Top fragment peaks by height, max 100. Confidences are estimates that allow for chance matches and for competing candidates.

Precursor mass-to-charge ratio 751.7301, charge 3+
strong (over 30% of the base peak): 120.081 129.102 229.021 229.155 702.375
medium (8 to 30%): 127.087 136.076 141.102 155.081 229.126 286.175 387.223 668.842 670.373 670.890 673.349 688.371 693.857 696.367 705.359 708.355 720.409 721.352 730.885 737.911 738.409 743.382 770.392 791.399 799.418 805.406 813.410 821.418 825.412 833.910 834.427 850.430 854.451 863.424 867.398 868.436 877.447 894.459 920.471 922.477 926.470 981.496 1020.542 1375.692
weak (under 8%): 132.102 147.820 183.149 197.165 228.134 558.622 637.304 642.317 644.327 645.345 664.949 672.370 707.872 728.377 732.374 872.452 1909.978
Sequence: KLLEGEETRFSTFAGSITGPL (confidence 0.99)
Elemental formula: C101H161N25O33
Theoretical neutral mass: 2252.1689 Da
Error: -0.2 ppm
Intensity explained: 31%
Backbone bonds with an ion: 10 of 20
Observed mass: 2252.168 Da
Specificity: one end was not made by the enzyme
Order taken from the database: K1-E6, T8-T12, F13-A14
Explained peaks: y1 = 132.102; y2 = 229.155; y3 = 286.175; y4 = 387.223; b6 = 670.373; b7 = 799.418; b12++ = 696.367; b14++ = 805.406; b15++ = 833.910; b16++ = 877.447; y13-NH3++ = 668.842; b15-NH3++ = 825.412; b16-H2O++ = 868.436; imm F = 120.081

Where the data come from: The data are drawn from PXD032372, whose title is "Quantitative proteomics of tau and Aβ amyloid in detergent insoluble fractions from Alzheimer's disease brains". Organism of origin: Homo sapiens. Recorded for this sample: material: frontal cortex; clinical group: Alzheimer's disease. enzyme=Lys-N. Data were collected with HCD fragmentation on Orbitrap Eclipse.